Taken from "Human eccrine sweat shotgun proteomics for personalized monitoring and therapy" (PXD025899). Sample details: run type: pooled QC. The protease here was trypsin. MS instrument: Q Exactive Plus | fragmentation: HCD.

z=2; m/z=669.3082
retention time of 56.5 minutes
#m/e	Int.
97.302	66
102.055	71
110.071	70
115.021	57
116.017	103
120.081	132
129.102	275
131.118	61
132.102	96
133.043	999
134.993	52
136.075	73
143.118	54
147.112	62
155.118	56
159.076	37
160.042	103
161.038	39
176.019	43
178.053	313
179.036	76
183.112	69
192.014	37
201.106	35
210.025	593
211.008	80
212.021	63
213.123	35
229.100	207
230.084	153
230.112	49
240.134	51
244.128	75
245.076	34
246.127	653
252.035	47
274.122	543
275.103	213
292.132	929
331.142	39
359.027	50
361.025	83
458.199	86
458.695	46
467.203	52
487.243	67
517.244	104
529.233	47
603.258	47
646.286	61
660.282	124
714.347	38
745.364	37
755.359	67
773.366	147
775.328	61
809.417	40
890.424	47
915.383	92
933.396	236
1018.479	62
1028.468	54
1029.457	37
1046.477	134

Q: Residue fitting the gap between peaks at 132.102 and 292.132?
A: The match is cysteine (C) with carbamidomethylation: gap 160.030, residue mass 160.031.

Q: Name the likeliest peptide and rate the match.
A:
- C(cam)IKDEETGLC(cam)L (very high)

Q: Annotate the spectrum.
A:
y1 132.102
y2 292.132
b2 274.122
b4 517.244
b5 646.286
b6 775.328
b8 933.396
b8²⁺ 467.203
b9 1046.477
b8-H2O 915.383
b8-H2O²⁺ 458.199
b9-H2O 1028.468
b9-NH3 1029.457
a1 133.043
a2 246.127
a9 1018.479
TG internal 159.076
KD internal 244.128
DE internal 245.076
GLC(cam) internal 331.142
immonium E 102.055

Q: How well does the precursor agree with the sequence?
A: Calc. m/z 669.3074, error +1.2 ppm.

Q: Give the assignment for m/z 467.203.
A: The peak at m/z 467.203 is assigned to b8²⁺, which represents the first 8 residues (CIKDEETG), charge 2+.